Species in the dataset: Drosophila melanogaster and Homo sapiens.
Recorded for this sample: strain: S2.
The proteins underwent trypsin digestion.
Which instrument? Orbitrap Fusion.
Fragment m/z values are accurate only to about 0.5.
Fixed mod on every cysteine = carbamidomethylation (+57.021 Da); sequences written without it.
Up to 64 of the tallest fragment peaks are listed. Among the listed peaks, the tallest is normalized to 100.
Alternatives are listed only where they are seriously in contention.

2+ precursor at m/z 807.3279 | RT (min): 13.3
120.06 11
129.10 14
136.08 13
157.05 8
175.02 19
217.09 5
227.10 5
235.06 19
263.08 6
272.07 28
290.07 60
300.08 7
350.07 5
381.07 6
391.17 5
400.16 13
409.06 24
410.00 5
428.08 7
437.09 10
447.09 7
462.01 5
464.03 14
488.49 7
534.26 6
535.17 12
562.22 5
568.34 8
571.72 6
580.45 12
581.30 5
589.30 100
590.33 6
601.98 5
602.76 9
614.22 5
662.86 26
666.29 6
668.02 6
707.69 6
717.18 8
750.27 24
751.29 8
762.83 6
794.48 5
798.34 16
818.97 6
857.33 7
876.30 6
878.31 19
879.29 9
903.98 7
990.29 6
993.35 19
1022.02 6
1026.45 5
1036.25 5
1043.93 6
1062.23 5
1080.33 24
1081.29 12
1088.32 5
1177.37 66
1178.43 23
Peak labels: 464.03 is y_3, 535.17 is y_4, 750.27 is y_6, 878.31 is y_7, 993.35 is y_8, 1080.33 is y_9, 1177.37 is y_10, 589.30 is y_10^2, 662.86 is y_11^2, 290.07 is b_3, 437.09 is b_4, 534.26 is b_5, 447.09 is y_3-17, 272.07 is b_3-18, 409.06 is a_4, 175.02 is b_2 or y_1, 798.34 is precursor-18^2, 120.06 is imm F, 751.29 is y_6 M+1, 879.29 is y_7 M+1, 1081.29 is y_9 M+1, 1178.43 is y_10 M+1
Match: SSDFPSDQSQACER
ID confidence: near certain
Modifications: only the fixed ones
Monoisotopic mass: 1612.6424 Da
Precursor mass error: -0.7 ppm
Bonds covered: 8 of 13
Protein's organism: Drosophila melanogaster
Measured neutral mass: 1612.641 Da
Order not fixed by the main ion series: S1-D3, S9-Q10, C12-R14